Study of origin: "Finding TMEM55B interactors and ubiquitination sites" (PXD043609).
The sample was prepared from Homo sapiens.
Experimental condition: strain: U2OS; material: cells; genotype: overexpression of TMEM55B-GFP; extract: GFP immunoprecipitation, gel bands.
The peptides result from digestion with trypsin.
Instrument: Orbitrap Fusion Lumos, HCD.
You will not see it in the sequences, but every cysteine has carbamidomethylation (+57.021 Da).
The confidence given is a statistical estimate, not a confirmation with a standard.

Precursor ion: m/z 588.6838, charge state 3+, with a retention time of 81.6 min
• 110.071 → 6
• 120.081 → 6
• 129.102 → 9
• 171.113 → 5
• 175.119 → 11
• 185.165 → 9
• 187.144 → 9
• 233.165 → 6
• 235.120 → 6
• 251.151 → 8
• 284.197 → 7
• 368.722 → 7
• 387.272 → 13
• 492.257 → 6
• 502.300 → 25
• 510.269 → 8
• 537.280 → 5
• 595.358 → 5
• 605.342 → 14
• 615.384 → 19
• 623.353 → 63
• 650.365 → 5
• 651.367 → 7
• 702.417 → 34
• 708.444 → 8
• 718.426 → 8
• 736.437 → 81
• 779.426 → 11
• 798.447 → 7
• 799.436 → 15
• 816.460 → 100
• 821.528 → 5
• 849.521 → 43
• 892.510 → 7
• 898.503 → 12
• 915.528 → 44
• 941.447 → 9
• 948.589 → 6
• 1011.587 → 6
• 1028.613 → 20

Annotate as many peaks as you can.
175.119 y1 +R
387.272 y3 +VL
502.300 y4 +D
615.384 y5 +L
702.417 y6 +S
816.460 y7 +N
915.528 y8 +V
1028.613 y9 +L
251.151 b2 +HL
510.269 b5 +TGT
623.353 b6 +L
736.437 b7 +I
368.722 b7(2+)
849.521 b8 +L
948.589 b9 +V
798.447 y7-H2O
799.436 y7-NH3
898.503 y8-NH3
1011.587 y9-NH3
492.257 b5-H2O
605.342 b6-H2O
718.426 b7-H2O
595.358 a6
708.444 a7
821.528 a8
110.071 Imm-H

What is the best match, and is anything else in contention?
HLTGTLILVNSLDVLR [secure]

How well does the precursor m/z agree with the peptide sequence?
From the calculated m/z, 588.6841, an error of -0.5 ppm follows.

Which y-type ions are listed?
y1, y3, y4, y5, y6, y7, y8 and y9.

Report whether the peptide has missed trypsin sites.
No missed sites.